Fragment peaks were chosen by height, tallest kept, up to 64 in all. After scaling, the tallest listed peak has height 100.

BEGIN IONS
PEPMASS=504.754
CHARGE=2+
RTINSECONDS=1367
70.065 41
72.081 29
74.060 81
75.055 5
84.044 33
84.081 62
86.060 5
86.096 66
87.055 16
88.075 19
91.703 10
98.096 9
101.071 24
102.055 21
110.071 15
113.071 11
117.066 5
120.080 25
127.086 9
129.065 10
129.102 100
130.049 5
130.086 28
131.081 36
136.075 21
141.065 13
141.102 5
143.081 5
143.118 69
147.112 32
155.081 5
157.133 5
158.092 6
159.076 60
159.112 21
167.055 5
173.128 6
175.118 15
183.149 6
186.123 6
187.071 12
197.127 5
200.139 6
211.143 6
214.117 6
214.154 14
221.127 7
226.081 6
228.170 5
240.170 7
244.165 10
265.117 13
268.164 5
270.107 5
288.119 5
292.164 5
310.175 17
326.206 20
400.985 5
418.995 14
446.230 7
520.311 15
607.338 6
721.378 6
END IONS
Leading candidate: TGENSPLYK
Match probability: 0.99
Mods: none; Theoretical neutral mass: 1007.4924 Da; Backbone bonds with an ion: 6 of 8; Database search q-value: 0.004; Neutral mass: 1007.493 Da; Peptide ends: one end was not made by the enzyme
Peak assignments:
  70.065 immonium P
  74.060 a1
  84.044 immonium E-H2O
  84.081 immonium K-NH3
  86.096 immonium L/I
  87.055 immonium N
  102.055 immonium E
  129.102 y1-H2O
  130.086 y1-NH3
  131.081 a2
  136.075 immonium Y
  141.065 b2-H2O
  147.112 y1
  159.076 b2
  270.107 b3-H2O
  288.119 b3
  292.164 y2-H2O
  310.175 y2
  520.311 y4
  607.338 y5
  721.378 y6

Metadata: Runs compare knockout and wild-type samples across two acquisition batches. The later batch pairs liver and lung samples from individual knockout and wild-type animals; the earlier batch splits samples into H and L groups. The peptides come from proteins digested with trypsin. Fragmentation method: HCD.